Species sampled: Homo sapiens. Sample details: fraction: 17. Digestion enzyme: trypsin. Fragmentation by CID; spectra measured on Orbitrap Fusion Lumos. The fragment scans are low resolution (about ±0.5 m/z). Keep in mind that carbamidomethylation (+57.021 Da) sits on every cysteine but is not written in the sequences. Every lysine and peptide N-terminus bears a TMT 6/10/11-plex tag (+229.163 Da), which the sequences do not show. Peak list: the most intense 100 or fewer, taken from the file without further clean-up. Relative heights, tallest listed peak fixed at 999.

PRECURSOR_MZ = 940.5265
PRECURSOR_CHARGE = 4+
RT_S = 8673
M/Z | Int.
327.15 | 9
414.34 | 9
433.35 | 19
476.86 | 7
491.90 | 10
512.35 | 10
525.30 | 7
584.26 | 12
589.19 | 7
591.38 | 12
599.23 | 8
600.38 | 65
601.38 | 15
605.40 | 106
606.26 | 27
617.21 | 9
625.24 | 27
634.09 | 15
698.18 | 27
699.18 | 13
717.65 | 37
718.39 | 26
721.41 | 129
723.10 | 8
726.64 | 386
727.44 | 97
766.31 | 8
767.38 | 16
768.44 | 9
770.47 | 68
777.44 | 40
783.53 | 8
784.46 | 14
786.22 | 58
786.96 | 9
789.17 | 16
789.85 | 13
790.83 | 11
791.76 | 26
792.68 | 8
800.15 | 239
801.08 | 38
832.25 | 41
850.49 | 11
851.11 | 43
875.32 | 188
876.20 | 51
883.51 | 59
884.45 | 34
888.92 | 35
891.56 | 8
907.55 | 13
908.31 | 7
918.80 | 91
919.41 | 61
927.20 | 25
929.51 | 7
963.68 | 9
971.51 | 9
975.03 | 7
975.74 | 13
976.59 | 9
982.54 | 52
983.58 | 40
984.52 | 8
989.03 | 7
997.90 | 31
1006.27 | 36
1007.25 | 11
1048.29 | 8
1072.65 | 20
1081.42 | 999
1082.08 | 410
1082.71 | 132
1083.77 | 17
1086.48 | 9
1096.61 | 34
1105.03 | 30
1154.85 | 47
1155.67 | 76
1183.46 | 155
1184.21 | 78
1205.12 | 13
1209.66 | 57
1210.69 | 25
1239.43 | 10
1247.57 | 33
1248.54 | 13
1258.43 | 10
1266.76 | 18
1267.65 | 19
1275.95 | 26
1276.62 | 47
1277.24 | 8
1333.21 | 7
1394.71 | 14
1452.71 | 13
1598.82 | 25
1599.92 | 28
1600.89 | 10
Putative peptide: LAADPSVVNLGQGFPDISPPTYVKEELSK
Reliability: 0.90
Modifications: only the fixed ones; Elemental formula: C163[13C]12H279N36[15N]3O51; Theoretical neutral mass: 3758.0751 Da; Matched intensity: 56%; Bond coverage: 10 of 28; Protein: Kynurenine--oxoglutarate transaminase 3 (KYAT3, Q6YP21); Protein positions: 59-87; Taxon: Homo sapiens; Order not fixed by the main ion series: L1-D4, P5-V7, G11-Q12, P15-I17, P19-K29
Assignments: 875.32 = y11^2+; 918.80 = y12^2+ +S; 1081.42 = y15^2+ +PDI; 721.41 = y15^3+; 1154.85 = y16^2+ +F; 1183.46 = y17^2+ +G; 600.38 = b4; 883.51 = b7 +PSV; 982.54 = b8 +V; 1096.61 = b9 +N; 1209.66 = b10 +L; 605.40 = b10^2+; 726.64 = b13^2+ +GQG; 1598.82 = b14 +F; 800.15 = b14^2+; 1006.27 = b18^2+; 601.38 = b4 isotope; 884.45 = b7 isotope; 983.58 = b8 isotope; 1210.69 = b10 isotope; 1599.92 = b14 isotope